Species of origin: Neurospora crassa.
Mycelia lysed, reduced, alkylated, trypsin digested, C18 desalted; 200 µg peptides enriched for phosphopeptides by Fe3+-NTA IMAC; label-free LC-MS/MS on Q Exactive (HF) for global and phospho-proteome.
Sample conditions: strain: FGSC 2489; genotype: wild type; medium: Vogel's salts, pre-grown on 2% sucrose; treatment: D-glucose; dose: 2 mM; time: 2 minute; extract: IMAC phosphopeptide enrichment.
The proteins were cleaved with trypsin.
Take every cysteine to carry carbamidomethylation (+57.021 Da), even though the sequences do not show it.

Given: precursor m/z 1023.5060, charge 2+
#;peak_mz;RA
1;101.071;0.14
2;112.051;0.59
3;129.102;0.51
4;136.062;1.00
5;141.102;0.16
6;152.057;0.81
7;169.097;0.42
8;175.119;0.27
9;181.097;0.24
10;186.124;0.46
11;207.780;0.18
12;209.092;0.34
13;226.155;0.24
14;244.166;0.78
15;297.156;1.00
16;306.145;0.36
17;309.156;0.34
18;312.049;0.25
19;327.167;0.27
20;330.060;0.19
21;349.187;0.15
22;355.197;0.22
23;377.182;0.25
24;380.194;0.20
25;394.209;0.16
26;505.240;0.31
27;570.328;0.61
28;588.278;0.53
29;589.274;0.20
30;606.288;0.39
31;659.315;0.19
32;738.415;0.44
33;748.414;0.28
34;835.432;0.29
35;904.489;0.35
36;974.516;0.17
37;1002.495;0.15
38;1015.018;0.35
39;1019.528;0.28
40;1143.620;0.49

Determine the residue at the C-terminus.
Residue: lysine (K).

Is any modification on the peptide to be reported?
Yes. Modification(s): cyclisation to pyroglutamate on the N-terminus and phosphorylation on S13.

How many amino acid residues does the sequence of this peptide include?
Its length is 20 residues.

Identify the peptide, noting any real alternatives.
[-17.0265]-QPPAQTAKPAAPS[+79.9663]PAPTQPK, confident

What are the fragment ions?
101.071 -> Q immonium; 129.102 -> y1-H2O; 141.102 -> PA-CO internal; 169.097 -> PA internal; 181.097 -> a2; 209.092 -> b2; 226.155 -> y2-H2O; 244.166 -> y2; 297.156 -> PAQ internal; 306.145 -> b3; 309.156 -> PTQ-H2O internal; 327.167 -> PTQ internal; 349.187 -> a4; 355.197 -> y3-NH3; 377.182 -> b4; 394.209 -> PPAQ internal; 505.240 -> b5; 570.328 -> y5; 588.278 -> b6-H2O; 606.288 -> b6; 659.315 -> b7-H2O; 738.415 -> y7; 904.489 -> y9-H3PO4; 974.516 -> precursor-H3PO4^2; 1143.620 -> y12-H3PO4

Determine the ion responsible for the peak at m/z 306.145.
That's b3 at m/z 306.145, in other words the first 3 residues (QPP), charge 1+.

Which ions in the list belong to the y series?
y2, y5 and y7.